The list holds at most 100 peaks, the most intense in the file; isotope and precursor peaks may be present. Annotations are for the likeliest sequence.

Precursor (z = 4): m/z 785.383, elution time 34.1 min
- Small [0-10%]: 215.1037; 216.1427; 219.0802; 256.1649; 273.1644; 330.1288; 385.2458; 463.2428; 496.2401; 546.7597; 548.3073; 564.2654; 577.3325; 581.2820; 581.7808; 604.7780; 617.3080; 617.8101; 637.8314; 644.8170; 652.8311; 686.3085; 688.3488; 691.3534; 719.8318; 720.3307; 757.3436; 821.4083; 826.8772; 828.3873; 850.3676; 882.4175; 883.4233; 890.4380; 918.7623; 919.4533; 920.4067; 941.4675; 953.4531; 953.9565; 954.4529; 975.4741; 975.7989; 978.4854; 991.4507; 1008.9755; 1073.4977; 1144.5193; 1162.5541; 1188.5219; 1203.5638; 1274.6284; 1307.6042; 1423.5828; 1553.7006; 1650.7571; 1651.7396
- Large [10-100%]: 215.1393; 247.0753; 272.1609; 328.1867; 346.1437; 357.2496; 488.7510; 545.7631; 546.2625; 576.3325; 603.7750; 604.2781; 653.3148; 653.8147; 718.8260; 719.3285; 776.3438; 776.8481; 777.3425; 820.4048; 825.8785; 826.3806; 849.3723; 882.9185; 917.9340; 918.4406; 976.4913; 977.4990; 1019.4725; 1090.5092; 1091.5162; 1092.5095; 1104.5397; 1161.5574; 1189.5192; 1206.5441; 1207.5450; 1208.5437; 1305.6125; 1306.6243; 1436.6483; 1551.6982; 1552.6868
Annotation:
| m/z | ion |
|---|---|
| 463.2428 | y3 +RC[Carbamidomethyl]K |
| 576.3325 | y4 +L |
| 691.3534 | y5 +D |
| 820.4048 | y6 +E |
| 1091.5162 | y9 +DGV |
| 546.2625 | y9++ |
| 1206.5441 | y10 +N[Deamidated] |
| 603.7750 | y10++ |
| 1305.6125 | y11 +V |
| 653.3148 | y11++ |
| 1436.6483 | y12 +M |
| 718.8260 | y12++ |
| 1551.6982 | y13 +D |
| 776.3438 | y13++ |
| 1650.7571 | y14 +V |
| 825.8785 | y14++ |
| 882.4175 | y15++ +L |
| 917.9340 | y16++ +A |
| 953.4531 | y17++ +A |
| 1203.5638 | y21++ |
| 918.7623 | y24+++ +YGK |
| 975.4741 | y26+++ +GL |
| 215.1393 | b2 +TL |
| 272.1609 | b3 +G |
| 385.2458 | b4 +L |
| 548.3073 | b5 +Y |
| 976.4913 | b9 |
| 488.7510 | b9++ |
| 617.3080 | b11++ +QE |
| 652.8311 | b12++ +A |
| 688.3488 | b13++ +A |
| 1073.4977 | y9-H2O |
| 1188.5219 | y10-H2O |
| 1189.5192 | y10-NH3 |
| 1008.9755 | y18-H2O++ |
| 357.2496 | a4 |
| 215.1037 | internal VD |
| 219.0802 | internal DM-CO |
| 247.0753 | internal DM |
| 256.1649 | internal AAL |
| 328.1867 | internal LVD |
| 330.1288 | internal VN[Deamidated]D |
| 346.1437 | internal VDM |
| 216.1427 | b2 isotope |
| 273.1644 | b3 isotope |
| 546.7597 | y9++ isotope |
| 577.3325 | y4 isotope |
| 604.2781 | y10++ isotope |
| 604.7780 | y10++ 2nd isotope |
| 617.8101 | b11++ isotope |
| 653.8147 | y11++ isotope |
| 719.3285 | y12++ isotope |
| 719.8318 | y12++ 2nd isotope |
| 776.8481 | y13++ isotope |
| 821.4083 | y6 isotope |
| 826.3806 | y14++ isotope |
| 826.8772 | y14++ 2nd isotope |
| 882.9185 | y15++ isotope |
| 883.4233 | y15++ 2nd isotope |
| 918.4406 | y16++ isotope |
| 953.9565 | y17++ isotope |
| 954.4529 | y17++ 2nd isotope |
| 977.4990 | b9 isotope |
| 1207.5450 | y10 isotope |
| 1208.5437 | y10 2nd isotope |
| 1306.6243 | y11 isotope |
Best hit: TLGLYGKDQQEAALVDMVN[Deamidated]DGVEDLRC[Carbamidomethyl]K (prob. 0.99)
Mods: deamidation on N19 and carbamidomethylation on C27 | Monoisotopic mass: 3137.5009 Da | Explained intensity: 80% | Backbone bonds with an ion: 19 of 27 | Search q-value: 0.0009 | Protein: Glutathione S-transferase P (GSTP1, P09211) | Position in protein: 76-103 | Residues the ladder does not order: T1-L2, G6-K7, D8-Q9, Q10-E11, D20-V22, R26-K28

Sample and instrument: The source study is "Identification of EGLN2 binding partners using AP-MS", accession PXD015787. Derived from Homo sapiens. Conditions of this sample: material: cell lysate GST pull-down; extract: GST affinity purification, tryptic peptides. Proteins were subjected to digestion with trypsin. Instrument: Q Exactive (fragmentation by HCD).